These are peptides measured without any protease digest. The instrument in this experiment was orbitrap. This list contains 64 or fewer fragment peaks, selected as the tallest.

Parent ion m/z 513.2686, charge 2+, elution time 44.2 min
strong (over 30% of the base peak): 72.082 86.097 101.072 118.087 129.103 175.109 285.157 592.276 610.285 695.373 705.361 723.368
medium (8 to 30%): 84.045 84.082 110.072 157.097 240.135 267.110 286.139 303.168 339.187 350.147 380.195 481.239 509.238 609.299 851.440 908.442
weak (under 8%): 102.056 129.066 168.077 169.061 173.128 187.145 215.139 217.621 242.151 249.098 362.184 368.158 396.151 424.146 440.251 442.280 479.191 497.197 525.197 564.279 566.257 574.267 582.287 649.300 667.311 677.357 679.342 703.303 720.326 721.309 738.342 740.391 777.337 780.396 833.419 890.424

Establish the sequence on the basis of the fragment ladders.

At charge 2+, a precursor m/z of 513.2686 gives a neutral mass of 1024.523 Da.

y series, C-terminal residue first, counted from water plus a proton (19.018):
y1 118.087: +99.069 = V
y2 175.109: +57.022 = G
y3 303.168: +128.059 = Q
Difference between MH+ and the last y ion: 722.36 = a gap that this step does not resolve

Take a proton (1.007) as the start and read the b series from the N-terminus:
b ion 380.195: +379.188 = a gap that this step does not resolve
b ion 509.238: +129.043 = E
b ion 610.285: +101.047 = T
b ion 723.368: +113.083 = L/I
The last b ion falls 284.15 short of MH+ minus water, which corresponds to possibly Q + R (order not shown)

Together the steps give {379.188}ETLQGV, with each open stretch written as its mass. Mass does not tell L from I, so L stands for either.

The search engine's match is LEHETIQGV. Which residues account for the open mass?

The gap of 379.188 is LEH, calculated 379.186.
Peptide mass: 1024.519 Da (calculated).

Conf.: 99%
Identified fragments: 72.082 is V immonium | 84.045 is E-H2O immonium | 86.097 is L/I immonium | 101.072 is Q immonium | 102.056 is E immonium | 110.072 is H immonium | 118.087 is y1+ | 157.097 is y2-H2O+ | 175.109 is y2+ | 215.139 is a2+ | 242.151 is int(IQ) | 249.098 is int(EH-H2O) | 267.110 is int(EH) | 285.157 is y3-H2O+ | 286.139 is y3-NH3+ | 303.168 is y3+ | 350.147 is int(HET-H2O) | 368.158 is int(HET) | 380.195 is b3+ | 396.151 is int(EHE) | 481.239 is a4+ | 509.238 is b4+ | 582.287 is a5+ | 592.276 is b5-H2O+ | 610.285 is b5+ | 695.373 is a6+ | 705.361 is b6-H2O+ | 723.368 is b6+ | 833.419 is b7-H2O+